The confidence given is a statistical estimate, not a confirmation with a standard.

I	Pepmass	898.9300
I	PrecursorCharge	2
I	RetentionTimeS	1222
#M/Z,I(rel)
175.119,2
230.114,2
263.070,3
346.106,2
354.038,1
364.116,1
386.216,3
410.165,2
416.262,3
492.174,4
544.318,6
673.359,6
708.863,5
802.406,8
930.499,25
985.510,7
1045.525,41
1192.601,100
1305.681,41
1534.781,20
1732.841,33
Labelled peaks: 175.119 -> y1 | 230.114 -> int(TQ) | 263.070 -> b2 | 346.106 -> b3-H2O | 364.116 -> b3 | 416.262 -> y3 | 492.174 -> b4 | 544.318 -> y4 | 673.359 -> y5 | 708.863 -> y11-NH3^2 | 802.406 -> y6 | 930.499 -> y7 | 1045.525 -> y8 | 1192.601 -> y9 | 1305.681 -> y10 | 1534.781 -> y12
Hits:
  M(+15.99)DTQLFDKEEQLQR, secure
Elemental formula: C75H121N21O28S
Calculated mass: 1795.8411 Da
Precursor mass error: +2.4 ppm
Protein's organism: Chlamydomonas reinhardtii
Measured neutral mass: 1795.845 Da
Order not fixed by the main ion series: M1-D2, L12-Q13

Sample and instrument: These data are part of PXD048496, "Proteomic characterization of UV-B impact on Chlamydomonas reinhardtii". The biological source of the sample is Chlamydomonas reinhardtii. Sample conditions: material: cells, membrane-enriched pellet; treatment: UV-B; time: 16 h; medium: High Salt Medium. Digestion: trypsin. Note that the instrument was Q Exactive HF.